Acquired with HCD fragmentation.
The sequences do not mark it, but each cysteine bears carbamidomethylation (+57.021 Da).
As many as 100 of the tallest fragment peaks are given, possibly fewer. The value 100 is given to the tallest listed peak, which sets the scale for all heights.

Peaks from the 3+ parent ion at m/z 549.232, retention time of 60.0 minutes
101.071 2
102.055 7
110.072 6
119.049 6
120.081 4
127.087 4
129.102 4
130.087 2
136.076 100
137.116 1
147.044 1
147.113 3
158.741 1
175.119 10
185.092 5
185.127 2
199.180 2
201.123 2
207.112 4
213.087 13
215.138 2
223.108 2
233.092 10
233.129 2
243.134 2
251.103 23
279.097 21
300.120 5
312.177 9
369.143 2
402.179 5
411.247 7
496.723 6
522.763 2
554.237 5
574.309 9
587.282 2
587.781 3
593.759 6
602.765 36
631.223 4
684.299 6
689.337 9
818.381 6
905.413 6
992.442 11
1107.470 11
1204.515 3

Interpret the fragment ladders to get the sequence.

From precursor m/z 549.232 and charge 3+, the neutral mass comes to 1644.674 Da.

From the C-terminus, the y series, with water plus one proton (19.018) as its origin:
y1 175.119: +156.101 = R
y2 312.177: +137.058 = H
y3 411.247: +99.070 = V
y4 574.309: +163.062 = Y
y5 689.337: +115.028 = D
y6 818.381: +129.044 = E
y7 905.413: +87.032 = S
y8 992.442: +87.029 = S
y9 1107.470: +115.028 = tentatively D
y10 1204.515: +97.045 = P
Delta (MH+ - last y): 441.17 = an unassigned stretch

From these steps alone: {441.17}P{115.028}SSEDYVHR.

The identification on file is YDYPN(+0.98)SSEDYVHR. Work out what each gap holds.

YDY weighs 441.154, for the gap of 441.17.
N(+0.98) weighs 115.027, for the gap of 115.028.
The whole peptide comes to 1644.669 Da, against 1644.674 measured.

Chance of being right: 0.99
Peak labels: 102.055 E immonium, 110.072 H immonium, 136.076 Y immonium, 175.119 y1, 185.092 internal PN(+0.98)-CO, 213.087 internal PN(+0.98), 251.103 a2, 279.097 b2, 300.120 internal PN(+0.98)S, 312.177 y2, 402.179 y10 3+, 411.247 y3, 496.723 y8 2+, 554.237 y9 2+, 574.309 y4, 593.759 y10-H2O 2+, 602.765 y10 2+, 631.223 internal PN(+0.98)SSED, 684.299 y11 2+, 689.337 y5, 818.381 y6, 905.413 y7, 992.442 y8, 1107.470 y9, 1204.515 y10